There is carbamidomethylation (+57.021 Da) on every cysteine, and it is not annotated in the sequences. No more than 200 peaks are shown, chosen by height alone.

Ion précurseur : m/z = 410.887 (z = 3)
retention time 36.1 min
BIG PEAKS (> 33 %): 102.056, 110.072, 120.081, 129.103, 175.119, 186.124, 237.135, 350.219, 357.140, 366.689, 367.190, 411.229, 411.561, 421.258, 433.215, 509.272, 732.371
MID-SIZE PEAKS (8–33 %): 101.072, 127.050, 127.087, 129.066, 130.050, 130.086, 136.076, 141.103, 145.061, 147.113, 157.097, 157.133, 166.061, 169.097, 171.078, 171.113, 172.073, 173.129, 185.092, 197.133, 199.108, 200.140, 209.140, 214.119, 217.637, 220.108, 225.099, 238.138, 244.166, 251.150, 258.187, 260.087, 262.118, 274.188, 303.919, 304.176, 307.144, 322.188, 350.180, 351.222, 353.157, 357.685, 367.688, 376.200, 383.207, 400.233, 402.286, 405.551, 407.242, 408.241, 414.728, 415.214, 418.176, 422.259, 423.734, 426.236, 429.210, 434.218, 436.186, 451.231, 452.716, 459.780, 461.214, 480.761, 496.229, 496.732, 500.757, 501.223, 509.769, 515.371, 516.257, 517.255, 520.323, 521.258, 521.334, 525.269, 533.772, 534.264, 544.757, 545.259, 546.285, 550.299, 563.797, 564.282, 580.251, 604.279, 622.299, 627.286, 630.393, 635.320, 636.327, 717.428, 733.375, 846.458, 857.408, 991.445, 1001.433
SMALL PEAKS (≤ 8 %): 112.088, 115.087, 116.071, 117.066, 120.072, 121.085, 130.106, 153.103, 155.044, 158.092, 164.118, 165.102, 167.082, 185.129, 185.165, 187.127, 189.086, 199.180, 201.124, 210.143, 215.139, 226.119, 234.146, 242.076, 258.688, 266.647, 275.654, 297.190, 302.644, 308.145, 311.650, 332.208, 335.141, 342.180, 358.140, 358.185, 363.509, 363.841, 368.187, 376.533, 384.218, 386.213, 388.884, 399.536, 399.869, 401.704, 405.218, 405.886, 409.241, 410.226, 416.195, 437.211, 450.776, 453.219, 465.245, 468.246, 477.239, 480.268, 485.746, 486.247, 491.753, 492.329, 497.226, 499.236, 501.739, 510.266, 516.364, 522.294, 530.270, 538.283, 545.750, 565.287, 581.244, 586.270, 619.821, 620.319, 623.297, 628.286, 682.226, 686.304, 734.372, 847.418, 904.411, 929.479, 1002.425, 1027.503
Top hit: NVGNESDIKVR (very strong, 99%)
PTMs: none | Formula: C50H87N17O19 | Theoretical neutral mass: 1229.6364 Da | Cleavages seen: 9 of 10 | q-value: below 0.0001 | Protein match: 2-5A-dependent ribonuclease (Rnasel, Q05921) | Location: 596-606 | Neutral mass: 1229.639 Da | Order taken from the database: N1-V2
Peak identities:
102.056,immonium E
112.088,immonium R-NH3
158.092,y1-NH3+
175.119,y1+
186.124,a2+
187.127,a2+ isotope
214.119,b2+
258.187,y4++
258.688,y4++ isotope
274.188,y2+
402.286,y3+
405.218,p-NH3+++
414.728,y7-H2O++
423.734,y7++
480.761,y8++
500.757,y9-NH3++
509.272,y9++
509.769,y9++ isotope
510.266,y9++ 2nd isotope
515.371,y4+
550.299,y10-NH3++
630.393,y5+
717.428,y6+
846.458,y7+
Further peaks fit a co-eluting peptide: HVIGLQM(+15.99)GSNR, 3+, precursor 409.88. Ions: b2+ 237.135, b3+ 350.219, b4+ 407.242, y4+ 433.215, b5+ 520.323, y5+ 580.251

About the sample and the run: The sample is from Mus musculus. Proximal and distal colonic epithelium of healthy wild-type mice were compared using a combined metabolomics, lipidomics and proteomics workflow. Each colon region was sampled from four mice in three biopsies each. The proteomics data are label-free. The sample: genotype: wild type; health: healthy. Proteins were proteolysed with trypsin. MS instrument: Q Exactive HF-X | fragmentation: HCD.